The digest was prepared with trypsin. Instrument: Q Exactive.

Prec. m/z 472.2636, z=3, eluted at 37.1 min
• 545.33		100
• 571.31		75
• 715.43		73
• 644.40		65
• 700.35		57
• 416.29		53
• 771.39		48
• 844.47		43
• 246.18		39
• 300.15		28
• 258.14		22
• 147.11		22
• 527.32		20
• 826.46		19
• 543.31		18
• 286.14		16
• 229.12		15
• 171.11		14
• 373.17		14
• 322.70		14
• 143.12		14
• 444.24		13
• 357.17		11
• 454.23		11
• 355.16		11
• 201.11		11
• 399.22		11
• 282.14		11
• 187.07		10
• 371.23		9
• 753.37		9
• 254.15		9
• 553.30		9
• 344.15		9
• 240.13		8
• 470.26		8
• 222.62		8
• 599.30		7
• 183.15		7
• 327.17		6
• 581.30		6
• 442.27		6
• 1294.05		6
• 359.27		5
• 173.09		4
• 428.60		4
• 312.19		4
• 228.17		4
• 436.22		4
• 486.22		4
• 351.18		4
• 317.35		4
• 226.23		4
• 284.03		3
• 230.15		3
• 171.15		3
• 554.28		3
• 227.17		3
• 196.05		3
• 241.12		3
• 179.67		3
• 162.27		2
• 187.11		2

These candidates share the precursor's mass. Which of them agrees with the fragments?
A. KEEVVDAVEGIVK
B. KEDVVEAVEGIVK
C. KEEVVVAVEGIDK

The answer is B.

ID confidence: 99%
Peak annotations: int AV-CO (143.12), y1 (147.11), int AV (171.11), int EG (187.07), y2-H2O (228.17), int VE (229.12), a2 (230.15), b2-H2O (240.13), b2-NH3 (241.12), y2 (246.18), b2 (258.14), int VEA-H2O (282.14), int VEG (286.14), int VEA (300.15), y6^2 (322.70), int EDV (344.15), b3-H2O (355.16), int AVEG (357.17), y3 (359.27), b3 (373.17), int VVEA (399.22), y4 (416.29), b4-H2O (454.23), y5-H2O (527.32), a5 (543.31), y5 (545.33), b5-H2O (553.30), b5-NH3 (554.28), b5 (571.31), y6 (644.40), b6 (700.35), y7 (715.43), b7-H2O (753.37), b7 (771.39), y8-H2O (826.46), y8 (844.47)